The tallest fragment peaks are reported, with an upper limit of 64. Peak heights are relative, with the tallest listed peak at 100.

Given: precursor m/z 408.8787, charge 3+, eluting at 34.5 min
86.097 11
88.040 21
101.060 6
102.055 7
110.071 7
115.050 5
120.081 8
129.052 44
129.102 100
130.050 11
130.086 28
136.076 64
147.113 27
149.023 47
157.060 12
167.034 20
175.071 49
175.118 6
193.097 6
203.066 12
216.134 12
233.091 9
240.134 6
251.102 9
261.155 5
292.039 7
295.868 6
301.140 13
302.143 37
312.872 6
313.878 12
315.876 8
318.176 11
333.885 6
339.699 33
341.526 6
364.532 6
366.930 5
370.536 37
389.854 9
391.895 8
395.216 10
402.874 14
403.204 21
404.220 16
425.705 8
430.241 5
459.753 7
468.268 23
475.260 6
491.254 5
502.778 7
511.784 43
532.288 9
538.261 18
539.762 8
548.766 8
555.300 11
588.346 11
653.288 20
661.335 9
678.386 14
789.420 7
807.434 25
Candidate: DSSKEFRVEK, 99%
Formula: C52H85N15O19 | Theoretical neutral mass: 1223.6146 Da | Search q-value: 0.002 | Precursor neutral mass: 1223.614 Da | Order not shown by the fragments: F6-R7, V8-E9
Annotation:
| m/z | ion |
|---|---|
| 147.113 | y1 |
| 678.386 | y5 |
| 339.699 | y5²⁺ |
| 807.434 | y6 |
| 404.220 | y6²⁺ |
| 468.268 | y7²⁺ |
| 511.784 | y8²⁺ |
| 341.526 | y8³⁺ |
| 555.300 | y9²⁺ |
| 370.536 | y9³⁺ |
| 203.066 | b2 |
| 425.705 | b7²⁺ |
| 539.762 | b9²⁺ |
| 129.102 | y1-H2O |
| 130.086 | y1-NH3 |
| 789.420 | y6-H2O |
| 395.216 | y6-H2O²⁺ |
| 459.753 | y7-NH3²⁺ |
| 502.778 | y8-H2O²⁺ |
| 88.040 | a1 |
| 175.071 | a2 |
| 402.874 | parent-H2O³⁺ |
| 403.204 | parent-NH3³⁺ |
| 532.288 | internal EFRV |
| 102.055 | E immonium |
| 120.081 | F immonium |

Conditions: Species of origin: Arabidopsis thaliana. Sample details: material: seedling nuclei; time: 10 days old; genotype: DEK3 T313A-GFP (phospho-null); treatment: GFP immunoprecipitation; extract: anti-GFP pull-down of cross-linked nuclear extract. Enzymatic digestion was performed using trypsin. Run on Q Exactive, fragmented with HCD.